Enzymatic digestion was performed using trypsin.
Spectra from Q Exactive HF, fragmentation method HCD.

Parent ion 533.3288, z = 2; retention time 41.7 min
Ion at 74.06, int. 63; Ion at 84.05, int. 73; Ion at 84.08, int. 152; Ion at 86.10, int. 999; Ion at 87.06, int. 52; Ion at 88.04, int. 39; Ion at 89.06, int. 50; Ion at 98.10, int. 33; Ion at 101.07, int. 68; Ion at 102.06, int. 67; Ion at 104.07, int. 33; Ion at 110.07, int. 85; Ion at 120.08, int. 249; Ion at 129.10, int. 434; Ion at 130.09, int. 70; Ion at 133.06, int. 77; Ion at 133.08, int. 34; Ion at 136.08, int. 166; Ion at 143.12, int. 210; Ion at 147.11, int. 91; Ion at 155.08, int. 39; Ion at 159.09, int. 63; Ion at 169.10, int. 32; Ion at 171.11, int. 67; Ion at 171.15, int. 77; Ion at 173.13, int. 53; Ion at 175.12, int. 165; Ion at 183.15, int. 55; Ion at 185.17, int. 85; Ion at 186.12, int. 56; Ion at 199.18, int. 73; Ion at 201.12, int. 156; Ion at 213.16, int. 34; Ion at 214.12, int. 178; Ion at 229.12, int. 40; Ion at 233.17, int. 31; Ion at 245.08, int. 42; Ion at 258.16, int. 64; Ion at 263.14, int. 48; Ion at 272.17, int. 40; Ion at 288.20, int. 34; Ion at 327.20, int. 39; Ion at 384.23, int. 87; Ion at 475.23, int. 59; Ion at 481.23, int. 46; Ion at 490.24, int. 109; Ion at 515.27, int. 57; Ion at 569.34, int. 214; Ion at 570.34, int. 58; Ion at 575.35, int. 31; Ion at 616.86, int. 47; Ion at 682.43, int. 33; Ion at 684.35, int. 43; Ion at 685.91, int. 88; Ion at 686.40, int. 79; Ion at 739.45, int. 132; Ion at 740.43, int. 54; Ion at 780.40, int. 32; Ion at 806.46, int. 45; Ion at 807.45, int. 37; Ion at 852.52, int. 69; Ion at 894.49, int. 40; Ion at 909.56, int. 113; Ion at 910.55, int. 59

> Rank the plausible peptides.
(cam)-VGLGLPLSPR - fairly high, 85% or another sequence or form - very low, 15%

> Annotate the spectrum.
imm L/I = 86.10; a(1) = 129.10; internal GL-CO = 143.12; internal GL = 171.11; internal LS-CO = 173.13; y(1) = 175.12; a(2) = 186.12; internal LS = 201.12; b(2) = 214.12; y(2) = 272.17; b(3) = 327.20; b(4) = 384.23; y(5) = 569.34; y(6) = 682.43; y(7) = 739.45; y(8) = 852.52; y(9) = 909.56

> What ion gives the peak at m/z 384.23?
m/z 384.23 represents b(4), namely the first 4 residues (VGLG), charge 1+.

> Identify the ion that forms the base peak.
The peak at m/z 86.10 is imm L/I: the immonium ion of leucine or isoleucine.